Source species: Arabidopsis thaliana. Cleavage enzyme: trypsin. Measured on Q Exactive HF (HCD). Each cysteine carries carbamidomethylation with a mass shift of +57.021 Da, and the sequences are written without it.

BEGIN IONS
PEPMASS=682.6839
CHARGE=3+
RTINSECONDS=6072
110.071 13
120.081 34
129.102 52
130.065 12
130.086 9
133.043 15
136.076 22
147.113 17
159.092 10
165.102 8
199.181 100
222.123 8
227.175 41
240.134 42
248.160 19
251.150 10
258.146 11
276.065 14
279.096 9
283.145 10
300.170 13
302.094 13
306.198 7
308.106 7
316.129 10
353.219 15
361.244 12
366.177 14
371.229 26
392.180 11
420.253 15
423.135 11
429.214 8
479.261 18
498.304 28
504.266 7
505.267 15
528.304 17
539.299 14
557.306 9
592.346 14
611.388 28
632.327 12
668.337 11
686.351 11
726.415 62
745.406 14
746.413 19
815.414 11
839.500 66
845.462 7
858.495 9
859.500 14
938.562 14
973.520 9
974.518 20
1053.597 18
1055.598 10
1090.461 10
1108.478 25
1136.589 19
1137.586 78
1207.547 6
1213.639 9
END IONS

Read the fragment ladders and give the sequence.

Charge 3+ and m/z 682.6839 put the neutral mass of the precursor at 2045.030 Da.

y series, C-terminal end first, starting from the mass of water plus a proton (19.018):
y1 147.113: +128.095 = K
y2 248.160: +101.047 = T
y3 361.244: +113.084 = L/I
y4 498.304: +137.060 = H
y5 611.388: +113.084 = L/I
y6 726.415: +115.027 = D
y7 839.500: +113.085 = L/I
y8 938.562: +99.062 = V
y9 1053.597: +115.035 = D
The gap from the last y ion to the whole peptide (MH+) is 992.44, which corresponds to a gap of unknown composition

b-ion ladder, read starting at the N-terminus, from a single proton (1.007):
b2 258.146: +257.139 = possibly E + K, or R + T (order not shown)
b3 371.229: +113.083 = L/I
b4 557.306: +186.077 = W
b5 686.351: +129.045 = E
b? 1108.478: +422.127 = a gap of unknown composition
b? 1207.547: +99.069 = V

Given the precursor mass, the b ion at 686.351 and the y ion at 1053.597 break bonds that are 307.10 apart: possibly C(+57.02) + F (order not shown)

These singly charged ions give only part of the sequence: [257.139]LWE[307.10]DVLDLHLTK. L is written for L/I.

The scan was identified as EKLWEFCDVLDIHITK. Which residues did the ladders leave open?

257.139 Da is EK, whose residues add up to 257.138.
307.10 Da is FC(cam), whose residues add up to 307.099.
Peptide mass: 2045.029 Da (calculated).

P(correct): 99%
Marked peaks: 839.500: y7 | 726.415: y6 | 129.102: y1-H2O | 240.134: b2-H2O | 120.081: Imm-F | 498.304: y4 | 611.388: y5 | 371.229: b3 | 1108.478: b8 | 248.160: y2 | 479.261: internal LDIH | 1053.597: y9 | 147.113: y1 | 353.219: b3-H2O | 133.043: Imm-C(cam) | 420.253: y7++ | 539.299: b4-H2O | 276.065: internal CD | 366.177: internal DIH | 938.562: y8 | 110.071: Imm-H | 300.170: internal LW | 361.244: y3 | 423.135: internal FCD | 815.414: b6-H2O | 668.337: b5-H2O | 686.351: b5 | 258.146: b2 | 251.150: internal IH | 1090.461: b8-H2O | 159.092: Imm-W | 316.129: internal WE | 557.306: b4 | 130.086: y1-NH3 | 429.214: internal LWE | 306.198: y5++ | 308.106: internal FC | 1207.547: b9
Likely also present: LIYDLLQDELK/2 at m/z 681.88, with 227.175: b2 | 504.266: y4 | 505.267: b4 | 632.327: y5 | 745.406: y6 | 858.495: y7 | 973.520: y8 | 974.518: b8 | 1136.589: y9